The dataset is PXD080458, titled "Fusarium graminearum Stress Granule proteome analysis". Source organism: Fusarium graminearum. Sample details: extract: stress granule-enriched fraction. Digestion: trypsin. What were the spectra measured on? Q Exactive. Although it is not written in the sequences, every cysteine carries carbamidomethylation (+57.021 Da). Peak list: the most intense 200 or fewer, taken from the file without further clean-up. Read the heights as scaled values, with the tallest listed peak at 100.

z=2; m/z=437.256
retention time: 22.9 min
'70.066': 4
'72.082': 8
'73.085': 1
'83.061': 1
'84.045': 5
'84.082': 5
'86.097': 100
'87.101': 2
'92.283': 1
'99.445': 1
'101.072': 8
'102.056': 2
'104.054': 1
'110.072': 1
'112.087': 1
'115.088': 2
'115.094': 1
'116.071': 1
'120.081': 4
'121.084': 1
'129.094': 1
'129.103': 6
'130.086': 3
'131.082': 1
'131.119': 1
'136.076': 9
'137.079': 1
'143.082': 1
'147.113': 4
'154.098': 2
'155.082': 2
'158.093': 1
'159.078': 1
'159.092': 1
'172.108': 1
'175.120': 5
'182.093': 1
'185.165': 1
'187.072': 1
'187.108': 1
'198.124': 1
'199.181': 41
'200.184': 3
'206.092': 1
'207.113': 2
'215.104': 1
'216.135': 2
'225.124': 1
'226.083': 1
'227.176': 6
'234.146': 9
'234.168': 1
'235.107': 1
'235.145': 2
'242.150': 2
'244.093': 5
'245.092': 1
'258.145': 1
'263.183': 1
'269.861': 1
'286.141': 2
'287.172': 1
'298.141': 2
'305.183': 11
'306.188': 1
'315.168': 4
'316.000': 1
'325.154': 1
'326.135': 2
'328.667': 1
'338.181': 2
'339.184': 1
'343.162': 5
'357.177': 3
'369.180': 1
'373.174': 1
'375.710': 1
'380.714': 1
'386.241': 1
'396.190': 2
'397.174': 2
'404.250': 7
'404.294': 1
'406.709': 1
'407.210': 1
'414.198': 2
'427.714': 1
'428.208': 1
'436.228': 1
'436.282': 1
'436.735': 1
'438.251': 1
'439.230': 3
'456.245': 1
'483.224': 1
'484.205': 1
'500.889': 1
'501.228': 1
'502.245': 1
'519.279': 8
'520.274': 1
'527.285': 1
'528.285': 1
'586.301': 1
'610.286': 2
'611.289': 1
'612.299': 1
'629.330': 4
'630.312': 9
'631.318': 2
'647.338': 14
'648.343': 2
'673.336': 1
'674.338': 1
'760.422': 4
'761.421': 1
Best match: LLQDVASK - 99%
Modifications: none | Formula: C38H68N10O13 | Monoisotopic mass: 872.4967 Da | Explained intensity: 76% | Cleavages seen: 7 of 7 | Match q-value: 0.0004 | Precursor neutral mass: 872.497 Da
What each peak is: 147.113 -> y1 +K; 234.146 -> y2 +S; 305.183 -> y3 +A; 404.250 -> y4 +V; 519.279 -> y5 +D; 647.338 -> y6 +Q; 760.422 -> y7 +L; 380.714 -> y7^2+; 227.176 -> b2 +LL; 129.103 -> y1-H2O; 130.086 -> y1-NH3; 216.135 -> y2-H2O; 287.172 -> y3-H2O; 386.241 -> y4-H2O; 629.330 -> y6-H2O; 630.312 -> y6-NH3; 315.168 -> y6-H2O^2+; 199.181 -> a2; 131.082 -> internal AS-CO; 159.078 -> internal AS; 187.108 -> internal DV-CO; 215.104 -> internal DV; 242.150 -> internal LQ; 244.093 -> internal QD; 258.145 -> internal VAS; 286.141 -> internal DVA; 343.162 -> internal QDV; 357.177 -> internal LQD; 373.174 -> internal DVAS; 414.198 -> internal QDVA; 456.245 -> internal LQDV; 72.082 -> V immonium; 84.045 -> Q-NH3 immonium; 84.082 -> K-NH3 immonium; 86.097 -> L/I immonium; 101.072 -> Q immonium; 73.085 -> V immonium M+1; 87.101 -> L/I immonium M+1; 200.184 -> a2 M+1; 306.188 -> y3 M+1; 631.318 -> y6-NH3 M+1; 648.343 -> y6 M+1; 761.421 -> y7 M+1